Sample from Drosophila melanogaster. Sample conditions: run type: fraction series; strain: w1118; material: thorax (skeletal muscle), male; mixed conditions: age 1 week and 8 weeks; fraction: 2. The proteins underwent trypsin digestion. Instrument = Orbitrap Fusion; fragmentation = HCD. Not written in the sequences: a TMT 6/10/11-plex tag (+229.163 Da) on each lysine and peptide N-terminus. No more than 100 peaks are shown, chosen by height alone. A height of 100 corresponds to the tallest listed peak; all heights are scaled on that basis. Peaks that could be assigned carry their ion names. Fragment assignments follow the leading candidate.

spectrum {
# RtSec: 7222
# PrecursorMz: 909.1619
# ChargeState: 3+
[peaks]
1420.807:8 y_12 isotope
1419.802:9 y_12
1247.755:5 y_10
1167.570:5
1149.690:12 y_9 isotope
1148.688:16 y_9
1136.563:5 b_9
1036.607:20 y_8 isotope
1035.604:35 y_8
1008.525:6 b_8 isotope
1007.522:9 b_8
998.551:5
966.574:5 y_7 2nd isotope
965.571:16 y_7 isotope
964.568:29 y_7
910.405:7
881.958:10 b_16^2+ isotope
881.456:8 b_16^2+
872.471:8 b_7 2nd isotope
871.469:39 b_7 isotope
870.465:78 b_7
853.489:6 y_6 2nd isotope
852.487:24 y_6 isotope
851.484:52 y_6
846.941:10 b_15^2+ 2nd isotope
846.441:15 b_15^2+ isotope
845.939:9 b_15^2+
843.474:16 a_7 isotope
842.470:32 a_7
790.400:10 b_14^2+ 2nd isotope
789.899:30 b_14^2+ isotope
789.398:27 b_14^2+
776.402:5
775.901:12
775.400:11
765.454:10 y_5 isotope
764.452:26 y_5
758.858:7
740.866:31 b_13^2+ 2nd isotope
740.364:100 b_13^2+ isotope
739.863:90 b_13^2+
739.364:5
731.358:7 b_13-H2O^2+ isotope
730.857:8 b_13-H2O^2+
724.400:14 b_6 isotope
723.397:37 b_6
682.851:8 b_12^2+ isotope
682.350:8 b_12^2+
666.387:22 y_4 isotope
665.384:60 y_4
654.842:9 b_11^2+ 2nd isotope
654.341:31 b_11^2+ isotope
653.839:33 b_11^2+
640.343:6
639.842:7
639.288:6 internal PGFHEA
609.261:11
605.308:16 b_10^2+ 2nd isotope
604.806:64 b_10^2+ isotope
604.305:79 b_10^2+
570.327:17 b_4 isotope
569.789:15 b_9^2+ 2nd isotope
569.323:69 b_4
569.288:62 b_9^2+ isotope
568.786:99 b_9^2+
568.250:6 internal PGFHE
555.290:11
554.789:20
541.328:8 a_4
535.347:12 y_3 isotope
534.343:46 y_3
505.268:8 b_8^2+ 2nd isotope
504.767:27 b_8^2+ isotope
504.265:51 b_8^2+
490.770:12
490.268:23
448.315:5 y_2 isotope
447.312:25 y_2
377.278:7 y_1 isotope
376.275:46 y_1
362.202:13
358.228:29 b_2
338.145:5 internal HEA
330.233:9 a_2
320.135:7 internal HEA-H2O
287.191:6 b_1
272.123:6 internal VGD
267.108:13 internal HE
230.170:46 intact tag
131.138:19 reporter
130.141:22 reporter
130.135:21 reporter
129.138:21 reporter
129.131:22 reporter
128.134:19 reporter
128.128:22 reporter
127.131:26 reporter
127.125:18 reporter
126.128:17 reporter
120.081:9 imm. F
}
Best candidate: GAPNPGFHEAVGDVIALSVMSAK, probability 99%
Mods: only the fixed ones; Formula: C116[13C]8H199N29[15N]2O35S; Protein: Angiotensin-converting enzyme-related protein (Acer, Q9VLJ6); Protein's organism: Drosophila melanogaster; Stretches of unproven order: P3-N4, P5-G6